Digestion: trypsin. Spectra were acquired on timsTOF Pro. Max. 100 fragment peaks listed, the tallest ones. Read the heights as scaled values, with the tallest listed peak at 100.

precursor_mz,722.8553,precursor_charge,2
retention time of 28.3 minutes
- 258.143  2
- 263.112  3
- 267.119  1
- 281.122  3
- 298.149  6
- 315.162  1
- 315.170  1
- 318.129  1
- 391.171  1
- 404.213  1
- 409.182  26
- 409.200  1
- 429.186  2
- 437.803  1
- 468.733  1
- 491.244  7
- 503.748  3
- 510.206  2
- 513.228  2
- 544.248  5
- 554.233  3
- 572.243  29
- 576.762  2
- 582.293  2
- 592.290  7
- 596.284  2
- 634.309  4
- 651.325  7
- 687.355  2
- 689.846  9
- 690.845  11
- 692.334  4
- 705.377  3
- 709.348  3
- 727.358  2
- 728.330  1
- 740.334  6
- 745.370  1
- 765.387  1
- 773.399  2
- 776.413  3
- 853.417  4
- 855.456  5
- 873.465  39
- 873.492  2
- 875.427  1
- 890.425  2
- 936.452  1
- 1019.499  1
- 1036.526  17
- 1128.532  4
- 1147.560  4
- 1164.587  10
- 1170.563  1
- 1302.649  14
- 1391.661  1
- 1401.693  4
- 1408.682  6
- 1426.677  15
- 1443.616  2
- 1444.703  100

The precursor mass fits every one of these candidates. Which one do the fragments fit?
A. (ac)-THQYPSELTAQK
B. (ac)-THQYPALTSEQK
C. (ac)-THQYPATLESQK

B fits best.

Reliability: 0.99
Assigned peaks: y(2)-NH3 at 258.143; b(2)-H2O at 263.112; b(2) at 281.122; internal TSE at 318.129; b(3)-H2O at 391.171; y(3) at 404.213; b(3) at 409.182; internal HQY at 429.186; b(8)-H2O^2 at 468.733; y(4) at 491.244; a(4) at 544.248; b(4)-H2O at 554.233; b(4) at 572.243; b(10)-H2O^2 at 576.762; y(5) at 592.290; y(11)^2 at 651.325; y(6) at 705.377; b(6) at 740.334; y(7) at 776.413; b(7) at 853.417; y(8)-H2O at 855.456; y(8) at 873.465; b(8)-H2O at 936.452; y(9)-NH3 at 1019.499; y(9) at 1036.526; y(10)-NH3 at 1147.560; y(10) at 1164.587; precursor at 1444.703